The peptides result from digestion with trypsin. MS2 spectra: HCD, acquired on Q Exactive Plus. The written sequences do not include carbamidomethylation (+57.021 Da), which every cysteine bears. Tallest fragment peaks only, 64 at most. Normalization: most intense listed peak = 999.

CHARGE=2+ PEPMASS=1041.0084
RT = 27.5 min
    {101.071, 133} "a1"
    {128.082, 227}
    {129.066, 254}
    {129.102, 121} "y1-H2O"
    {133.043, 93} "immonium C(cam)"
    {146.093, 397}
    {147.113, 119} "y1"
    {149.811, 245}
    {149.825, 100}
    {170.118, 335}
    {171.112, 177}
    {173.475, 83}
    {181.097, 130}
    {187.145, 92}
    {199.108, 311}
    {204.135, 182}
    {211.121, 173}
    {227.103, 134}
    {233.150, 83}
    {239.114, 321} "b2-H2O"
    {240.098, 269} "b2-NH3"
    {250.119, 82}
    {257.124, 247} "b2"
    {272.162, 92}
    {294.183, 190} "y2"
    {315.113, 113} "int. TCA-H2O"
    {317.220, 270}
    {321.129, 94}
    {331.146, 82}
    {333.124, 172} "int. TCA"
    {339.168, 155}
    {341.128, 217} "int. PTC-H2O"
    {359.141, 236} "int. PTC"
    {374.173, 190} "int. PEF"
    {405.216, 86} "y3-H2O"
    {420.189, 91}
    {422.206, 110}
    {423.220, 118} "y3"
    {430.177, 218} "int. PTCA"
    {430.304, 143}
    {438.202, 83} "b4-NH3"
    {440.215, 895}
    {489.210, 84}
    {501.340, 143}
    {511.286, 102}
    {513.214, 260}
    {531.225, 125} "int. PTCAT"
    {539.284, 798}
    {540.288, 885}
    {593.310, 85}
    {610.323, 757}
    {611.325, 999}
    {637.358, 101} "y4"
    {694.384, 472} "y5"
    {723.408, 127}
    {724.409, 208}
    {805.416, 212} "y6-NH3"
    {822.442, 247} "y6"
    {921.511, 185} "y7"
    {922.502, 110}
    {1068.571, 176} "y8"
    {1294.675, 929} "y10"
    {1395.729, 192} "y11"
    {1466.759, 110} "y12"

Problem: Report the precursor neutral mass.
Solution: 2080.002 Da, obtained as 2 × (m/z − 1.00728).

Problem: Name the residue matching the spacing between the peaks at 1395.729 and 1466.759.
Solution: The spacing comes out at 71.030. That corresponds to alanine (A), residue mass 71.037.

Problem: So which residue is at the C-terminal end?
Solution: The residue is lysine (K).

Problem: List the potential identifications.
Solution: QQPTCATPEFVQGK(+86.04)EFK, probability 90%